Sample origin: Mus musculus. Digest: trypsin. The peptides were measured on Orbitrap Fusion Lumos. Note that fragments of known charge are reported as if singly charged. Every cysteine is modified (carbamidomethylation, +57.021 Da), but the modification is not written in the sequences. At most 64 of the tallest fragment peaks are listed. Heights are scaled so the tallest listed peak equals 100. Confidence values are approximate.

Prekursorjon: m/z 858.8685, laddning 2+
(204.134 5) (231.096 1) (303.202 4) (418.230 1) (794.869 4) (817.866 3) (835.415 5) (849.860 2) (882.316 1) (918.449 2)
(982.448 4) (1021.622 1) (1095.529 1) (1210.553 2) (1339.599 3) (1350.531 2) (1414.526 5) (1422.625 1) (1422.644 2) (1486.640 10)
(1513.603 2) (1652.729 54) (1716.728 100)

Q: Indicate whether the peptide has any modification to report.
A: Yep: oxidation on M3 and oxidation on M7.

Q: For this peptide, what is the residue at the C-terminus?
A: Lysine (K)

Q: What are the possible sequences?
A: TEM[Oxidation]EDLM[Oxidation]SSKDDVGK - near certain, 99%

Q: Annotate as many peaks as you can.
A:
mz,ion
1716.728,p
1486.640,y13
835.415,y8
1414.526,b12
204.134,y2
982.448,y9
303.202,y3
1339.599,y12
1422.644,y13-CH4SO
1210.553,y11
918.449,y9-CH4SO
849.860,p-H2O 2+
1513.603,b13
1350.531,b12-CH4SO
1095.529,y10
418.230,y4
231.096,b2
882.316,b7

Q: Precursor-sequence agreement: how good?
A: Referenced to the computed m/z of 858.8688, the error is -0.3 ppm.